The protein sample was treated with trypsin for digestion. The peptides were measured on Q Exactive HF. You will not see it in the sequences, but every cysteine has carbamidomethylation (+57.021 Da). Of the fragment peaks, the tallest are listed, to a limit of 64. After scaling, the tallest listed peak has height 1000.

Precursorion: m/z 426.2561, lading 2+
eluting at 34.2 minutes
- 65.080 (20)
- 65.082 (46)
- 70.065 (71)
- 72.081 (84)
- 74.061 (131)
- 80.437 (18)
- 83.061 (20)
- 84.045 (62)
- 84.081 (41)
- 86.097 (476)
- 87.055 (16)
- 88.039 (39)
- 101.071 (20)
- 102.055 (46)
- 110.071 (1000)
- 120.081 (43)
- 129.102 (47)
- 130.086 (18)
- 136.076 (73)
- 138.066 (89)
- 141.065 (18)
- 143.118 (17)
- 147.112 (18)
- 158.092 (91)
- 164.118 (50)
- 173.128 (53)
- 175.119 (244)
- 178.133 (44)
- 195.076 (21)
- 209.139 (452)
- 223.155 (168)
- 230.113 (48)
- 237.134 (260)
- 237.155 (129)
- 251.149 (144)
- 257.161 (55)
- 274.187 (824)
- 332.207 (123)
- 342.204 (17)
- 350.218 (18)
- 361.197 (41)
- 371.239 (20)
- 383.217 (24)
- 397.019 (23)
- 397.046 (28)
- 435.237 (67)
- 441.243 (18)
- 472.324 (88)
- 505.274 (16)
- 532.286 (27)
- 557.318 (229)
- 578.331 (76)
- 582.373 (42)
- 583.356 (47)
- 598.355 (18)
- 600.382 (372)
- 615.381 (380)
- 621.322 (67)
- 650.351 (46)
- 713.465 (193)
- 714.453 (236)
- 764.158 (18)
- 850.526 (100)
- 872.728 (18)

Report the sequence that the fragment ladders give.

Converting the precursor at m/z 426.2561 (2+) to neutral mass gives 850.498 Da.

y ladder from the C-terminus, baseline water + proton = 19.018:
y1 175.119: +156.101 = R
y2 274.187: +99.068 = V
y(n) 615.381: +341.194 = a stretch of undetermined residues
y(n) 714.453: +99.072 = V
Going from the last y ion to the whole peptide (MH+): 137.05 = H

b-ion ladder, read starting at the N-terminus, from a single proton (1.007):
b2 237.134: +236.127 = a gap that could be H + V
b3 350.218: +113.084 = L/I
b5 578.331: +228.113 = a gap that could be D + L/I, or E + V, or M + P
Subtracting water and the last b ion from MH+: 255.16 = a gap that could be R + V

Sequence with mass gaps: HVL[gap 228.113]VR. Each L may be isoleucine.

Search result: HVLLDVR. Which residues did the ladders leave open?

LD accounts for the 228.113 gap (calc. 228.111).
Whole peptide: calculated 850.502 Da, measured 850.498.

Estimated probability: 99%
Fragment annotation: 72.081 -> V immonium | 86.097 -> L/I immonium | 88.039 -> D immonium | 110.071 -> H immonium | 158.092 -> y1-NH3 | 175.119 -> y1 | 209.139 -> a2 | 237.134 -> b2 | 257.161 -> y2-NH3 | 274.187 -> y2 | 332.207 -> b3-H2O | 342.204 -> internal LLD | 350.218 -> b3 | 578.331 -> b5 | 598.355 -> y5-NH3 | 615.381 -> y5 | 714.453 -> y6